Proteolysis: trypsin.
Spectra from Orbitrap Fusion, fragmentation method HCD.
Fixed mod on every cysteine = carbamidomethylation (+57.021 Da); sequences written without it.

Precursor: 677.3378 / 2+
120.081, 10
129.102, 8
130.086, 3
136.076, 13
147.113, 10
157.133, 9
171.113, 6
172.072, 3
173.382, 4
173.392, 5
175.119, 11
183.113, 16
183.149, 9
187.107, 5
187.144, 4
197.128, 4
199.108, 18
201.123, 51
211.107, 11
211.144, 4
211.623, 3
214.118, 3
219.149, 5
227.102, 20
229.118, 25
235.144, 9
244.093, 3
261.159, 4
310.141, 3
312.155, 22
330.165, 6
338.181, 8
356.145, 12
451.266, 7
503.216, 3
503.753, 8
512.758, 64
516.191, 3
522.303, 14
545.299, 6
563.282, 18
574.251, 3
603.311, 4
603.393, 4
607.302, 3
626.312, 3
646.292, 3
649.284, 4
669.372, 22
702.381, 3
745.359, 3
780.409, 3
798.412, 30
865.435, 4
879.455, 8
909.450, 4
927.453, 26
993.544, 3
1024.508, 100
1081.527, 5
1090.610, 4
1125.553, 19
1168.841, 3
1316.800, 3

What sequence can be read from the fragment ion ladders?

The precursor's neutral mass is 1352.661 Da, given m/z 677.3378 and charge 2+.

Reading from the C-terminal end, the y series starts at water plus a proton (19.018):
y1 175.119: +156.101 = R
y2 338.181: +163.062 = Y
y3 451.266: +113.085 = L/I
y4 522.303: +71.037 = A
y5 669.372: +147.069 = F
y6 798.412: +129.040 = E
y7 927.453: +129.041 = E
y8 1024.508: +97.055 = P
y9 1125.553: +101.045 = T
Between the last y ion and the whole peptide (MH+): 228.12 = a gap, perhaps D + L/I, or E + V

b ions, from the N-terminus, starting at a proton (1.007):
b2 229.118: +228.111 = a gap, perhaps D + L/I, or E + V, or M + P
b3 330.165: +101.047 = T

Together the steps give [228.111 Da]TPEEFALYR, with each open stretch written as its mass. Read L as L or I.

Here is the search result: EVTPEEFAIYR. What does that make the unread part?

The gap of 228.111 is EV, calculated 228.111.
Total: 1352.661 Da calculated, 1352.661 Da from the precursor.

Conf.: 0.99
Matched peaks:
Imm-F 120.081
Imm-Y 136.076
internal-TP-CO 171.113
y1 175.119
internal-TP 199.108
a2 201.123
b2-H2O 211.107
internal-PE 227.102
b2 229.118
b3-H2O 312.155
b3 330.165
y2 338.181
internal-PEE 356.145
y3 451.266
internal-PEEF 503.216
y8-H2O++ 503.753
y8++ 512.758
y4 522.303
y9++ 563.282
internal-PEEFA 574.251
y5 669.372
y6-H2O 780.409
y6 798.412
y7-H2O 909.450
y7 927.453
y8 1024.508
y9 1125.553